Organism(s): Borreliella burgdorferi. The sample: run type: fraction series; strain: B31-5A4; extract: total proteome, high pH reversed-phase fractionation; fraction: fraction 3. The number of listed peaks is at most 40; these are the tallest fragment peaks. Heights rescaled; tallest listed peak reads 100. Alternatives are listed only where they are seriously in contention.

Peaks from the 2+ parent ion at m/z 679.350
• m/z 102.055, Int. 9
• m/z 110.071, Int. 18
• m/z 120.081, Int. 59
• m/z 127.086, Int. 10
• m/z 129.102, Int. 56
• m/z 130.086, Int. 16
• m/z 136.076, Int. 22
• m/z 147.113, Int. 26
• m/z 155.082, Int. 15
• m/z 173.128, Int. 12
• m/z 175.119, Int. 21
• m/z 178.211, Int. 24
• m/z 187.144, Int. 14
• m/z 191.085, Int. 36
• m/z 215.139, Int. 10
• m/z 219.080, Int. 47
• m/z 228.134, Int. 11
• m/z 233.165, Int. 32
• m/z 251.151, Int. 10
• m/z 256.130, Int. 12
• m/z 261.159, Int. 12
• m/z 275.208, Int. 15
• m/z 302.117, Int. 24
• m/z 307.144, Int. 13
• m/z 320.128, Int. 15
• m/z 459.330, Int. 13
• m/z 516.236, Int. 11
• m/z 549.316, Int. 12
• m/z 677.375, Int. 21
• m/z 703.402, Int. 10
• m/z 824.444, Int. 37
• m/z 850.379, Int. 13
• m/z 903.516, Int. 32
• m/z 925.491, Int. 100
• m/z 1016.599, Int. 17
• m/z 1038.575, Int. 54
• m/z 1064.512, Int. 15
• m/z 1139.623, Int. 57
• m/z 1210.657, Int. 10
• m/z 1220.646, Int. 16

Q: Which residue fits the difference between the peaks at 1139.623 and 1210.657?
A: Taking the difference yields 71.034, in agreement with alanine (A), residue mass 71.037.

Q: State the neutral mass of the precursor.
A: 1356.685 Da, which is the difference m/z − 1.00728 multiplied by 2.

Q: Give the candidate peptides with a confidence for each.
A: M[Oxidation]ATITFQNLFR
How sure: very high, 99%

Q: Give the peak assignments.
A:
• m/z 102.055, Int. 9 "?"
• m/z 110.071, Int. 18 "?"
• m/z 120.081, Int. 59 "Imm-F"
• m/z 127.086, Int. 10 "?"
• m/z 129.102, Int. 56 "?"
• m/z 130.086, Int. 16 "?"
• m/z 136.076, Int. 22 "?"
• m/z 147.113, Int. 26 "?"
• m/z 155.082, Int. 15 "b2-CH4SO"
• m/z 173.128, Int. 12 "?"
• m/z 175.119, Int. 21 "y1"
• m/z 178.211, Int. 24 "?"
• m/z 187.144, Int. 14 "int TI-CO"
• m/z 191.085, Int. 36 "a2"
• m/z 215.139, Int. 10 "int TI"
• m/z 219.080, Int. 47 "b2"
• m/z 228.134, Int. 11 "int NL"
• m/z 233.165, Int. 32 "int LF-CO"
• m/z 251.151, Int. 10 "?"
• m/z 256.130, Int. 12 "b3-CH4SO"
• m/z 261.159, Int. 12 "int LF"
• m/z 275.208, Int. 15 "?"
• m/z 302.117, Int. 24 "b3-H2O"
• m/z 307.144, Int. 13 "?"
• m/z 320.128, Int. 15 "b3"
• m/z 459.330, Int. 13 "?"
• m/z 516.236, Int. 11 "?"
• m/z 549.316, Int. 12 "y4"
• m/z 677.375, Int. 21 "y5"
• m/z 703.402, Int. 10 "?"
• m/z 824.444, Int. 37 "y6"
• m/z 850.379, Int. 13 "?"
• m/z 903.516, Int. 32 "?"
• m/z 925.491, Int. 100 "y7"
• m/z 1016.599, Int. 17 "?"
• m/z 1038.575, Int. 54 "y8"
• m/z 1064.512, Int. 15 "?"
• m/z 1139.623, Int. 57 "y9"
• m/z 1210.657, Int. 10 "y10"
• m/z 1220.646, Int. 16 "?"

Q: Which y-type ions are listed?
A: y1, y4, y5, y6, y7, y8, y9 and y10.

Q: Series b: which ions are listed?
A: b2 and b3.

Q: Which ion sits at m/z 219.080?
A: m/z 219.080 is identified as b2, representing the first 2 residues (MA), charge 1+.

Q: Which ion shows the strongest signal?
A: You are looking at y7 at m/z 925.491, which corresponds to the last 7 residues (TFQNLFR), charge 1+.